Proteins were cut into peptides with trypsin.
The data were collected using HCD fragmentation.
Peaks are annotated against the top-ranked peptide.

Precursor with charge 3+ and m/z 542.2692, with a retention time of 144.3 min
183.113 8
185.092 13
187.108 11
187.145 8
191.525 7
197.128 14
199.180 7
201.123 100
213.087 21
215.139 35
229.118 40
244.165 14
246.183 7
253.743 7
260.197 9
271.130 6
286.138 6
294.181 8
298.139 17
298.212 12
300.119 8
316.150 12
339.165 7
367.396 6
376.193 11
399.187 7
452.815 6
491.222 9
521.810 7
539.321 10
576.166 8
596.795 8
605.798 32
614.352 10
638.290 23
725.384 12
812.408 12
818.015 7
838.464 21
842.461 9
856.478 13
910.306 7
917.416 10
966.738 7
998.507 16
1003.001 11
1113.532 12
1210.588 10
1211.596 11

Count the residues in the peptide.
Peptide length = 14 residues.

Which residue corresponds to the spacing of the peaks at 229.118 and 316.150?
The spacing comes out at 87.032. That corresponds to serine (S), residue mass 87.032.

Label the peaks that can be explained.
294.181 [y2], 183.113 [y3++], 812.408 [y6], 998.507 [y8], 1210.588 [y10], 605.798 [y10++], 229.118 [b2], 316.150 [b3], 596.795 [y10-H2O++], 298.139 [b3-H2O], 201.123 [a2], 185.092 [internal PD-CO], 187.108 [internal SV], 197.128 [internal VP], 213.087 [internal PD], 300.119 [internal PDS], 399.187 [internal SVPD], 1211.596 [y10 iso1]

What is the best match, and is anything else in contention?
DLSVPDSVYHFAFK
How sure: 99%